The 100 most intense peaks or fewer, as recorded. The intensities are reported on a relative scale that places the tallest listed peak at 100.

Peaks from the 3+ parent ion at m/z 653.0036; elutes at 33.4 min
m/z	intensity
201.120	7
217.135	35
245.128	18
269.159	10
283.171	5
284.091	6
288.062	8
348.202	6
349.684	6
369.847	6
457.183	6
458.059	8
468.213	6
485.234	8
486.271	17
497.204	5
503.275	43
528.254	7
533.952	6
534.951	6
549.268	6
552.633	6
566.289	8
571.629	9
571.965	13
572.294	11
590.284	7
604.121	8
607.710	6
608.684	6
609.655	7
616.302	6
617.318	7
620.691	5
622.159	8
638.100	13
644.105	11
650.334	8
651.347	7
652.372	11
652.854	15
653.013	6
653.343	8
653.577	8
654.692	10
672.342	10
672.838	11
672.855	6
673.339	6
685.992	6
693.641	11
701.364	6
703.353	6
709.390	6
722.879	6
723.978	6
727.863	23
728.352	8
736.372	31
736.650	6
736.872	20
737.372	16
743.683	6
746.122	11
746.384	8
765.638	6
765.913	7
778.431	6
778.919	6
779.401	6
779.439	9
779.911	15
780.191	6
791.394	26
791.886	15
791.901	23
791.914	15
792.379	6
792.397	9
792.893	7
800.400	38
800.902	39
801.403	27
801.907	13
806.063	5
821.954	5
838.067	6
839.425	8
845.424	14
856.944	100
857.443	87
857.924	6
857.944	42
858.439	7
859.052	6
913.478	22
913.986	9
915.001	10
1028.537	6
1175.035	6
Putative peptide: MLLQQDLSSYKFPHLH - firm
Molecular formula: C90H137N23O24S
Calculated mass: 1955.9928 Da
Mass error: -1.9 ppm
Matched intensity: 62%
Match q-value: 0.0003
From protein: Acyl-coenzyme A synthetase ACSM2, mitochondrial (Acsm2, Q8K0L3)
Position in protein: 318-333
Precursor neutral mass: 1955.989 Da
Order not shown by the fragments: D6-S8, S9-Y10, P13-H14, L15-H16
Annotation: 269.159 y2, 503.275 y4, 650.334 y5, 778.431 y6, 1028.537 y8, 672.342 y11 2+, 736.372 y12 2+, 800.400 y13 2+, 856.944 y14 2+, 571.629 y14 3+, 913.478 y15 2+, 245.128 b2, 486.271 b4, 727.863 b12 2+, 549.268 y9-H2O 2+, 791.394 y13-H2O 2+, 791.886 y13-NH3 2+, 217.135 a2, 348.202 internal PHL, 485.234 internal LQQD, 571.965 y14 3+ iso1, 572.294 y14 3+ iso2, 672.838 y11 2+ iso1, 673.339 y11 2+ iso2, 736.872 y12 2+ iso1, 737.372 y12 2+ iso2, 791.901 y13-H2O 2+ iso1, 792.397 y13-H2O 2+ iso2, 792.893 y13-H2O 2+ iso3, 800.902 y13 2+ iso1, 801.403 y13 2+ iso2, 801.907 y13 2+ iso3, 857.443 y14 2+ iso1, 857.944 y14 2+ iso2, 858.439 y14 2+ iso3, 913.986 y15 2+ iso1

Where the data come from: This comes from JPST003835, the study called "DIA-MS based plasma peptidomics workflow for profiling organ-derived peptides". Taxonomy: Mus musculus. Sample details: material: kidney; extract: endogenous peptide extract. No protease digestion was performed before the peptides were measured. Acquired on timsTOF HT.